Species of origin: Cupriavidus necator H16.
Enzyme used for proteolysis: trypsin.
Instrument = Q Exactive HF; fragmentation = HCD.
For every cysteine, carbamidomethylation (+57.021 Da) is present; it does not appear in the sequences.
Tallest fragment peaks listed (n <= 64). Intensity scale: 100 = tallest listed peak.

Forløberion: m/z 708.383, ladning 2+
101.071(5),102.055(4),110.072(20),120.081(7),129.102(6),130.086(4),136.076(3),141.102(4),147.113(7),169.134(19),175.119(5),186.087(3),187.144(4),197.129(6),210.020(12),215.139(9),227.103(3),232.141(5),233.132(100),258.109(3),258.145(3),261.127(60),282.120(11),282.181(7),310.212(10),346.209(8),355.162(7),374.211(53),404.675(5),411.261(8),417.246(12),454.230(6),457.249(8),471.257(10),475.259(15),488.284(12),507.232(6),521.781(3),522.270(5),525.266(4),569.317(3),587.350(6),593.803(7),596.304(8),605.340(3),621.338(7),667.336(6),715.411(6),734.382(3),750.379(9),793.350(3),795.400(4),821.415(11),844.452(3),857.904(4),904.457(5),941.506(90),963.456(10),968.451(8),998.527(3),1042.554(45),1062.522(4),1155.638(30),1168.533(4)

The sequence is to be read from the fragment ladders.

The 2+ precursor ion, m/z 708.383, has neutral mass 1414.751 Da.

y series, C-terminal end first, starting from the mass of water plus a proton (19.018):
y1 147.113: +128.095 = K
y3 346.209: +199.096 = possibly A + Q
y4 417.246: +71.037 = A
y5 488.284: +71.038 = A
y6 587.350: +99.066 = V
y7 715.411: +128.061 = Q
y8 844.452: +129.041 = E
y9 941.506: +97.054 = P
y10 1042.554: +101.048 = T
y11 1155.638: +113.084 = L/I
From the final y ion to the whole peptide (MH+): 260.12 = possibly L/I + M(+15.99), or P + Y

The b ions, taken from the N-terminus, build up from a proton (1.007):
b2 261.127: +260.120 = possibly L/I + M(+15.99), or P + Y
b3 374.211: +113.084 = L/I
b4 475.259: +101.048 = T

Reading, N- to C-terminus: [260.120 Da]LTPEQVAA[199.096 Da]K (unresolved stretches are given as masses). I and L are not distinguished.

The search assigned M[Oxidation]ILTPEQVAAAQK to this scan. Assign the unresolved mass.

260.120 = M[Oxidation]I (calculated 260.119)
199.096 = AQ (calculated 199.096)
The whole peptide comes to 1414.749 Da, against 1414.751 measured.

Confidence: firm
Fragment assignments: imm. Q = 101.07 | imm. E = 102.06 | y1-H2O = 129.10 | y1-NH3 = 130.09 | y1 = 147.11 | int. LT-CO = 187.14 | b2-CH4SO = 197.13 | int. LT = 215.14 | int. PE = 227.10 | a2 = 233.13 | int. EQ = 258.11 | y2-NH3 = 258.15 | b2 = 261.13 | b3-CH4SO = 310.21 | y3 = 346.21 | int. PEQ = 355.16 | b3 = 374.21 | b4-CH4SO = 411.26 | y4 = 417.25 | int. PEQV = 454.23 | b4-H2O = 457.25 | y9²⁺ = 471.26 | b4 = 475.26 | y5 = 488.28 | y10²⁺ = 521.78 | int. PEQVA = 525.27 | y11-H2O²⁺ = 569.32 | y6 = 587.35 | int. PEQVAA = 596.30 | y7 = 715.41 | y8 = 844.45 | y9 = 941.51 | y10 = 1042.55 | y11 = 1155.64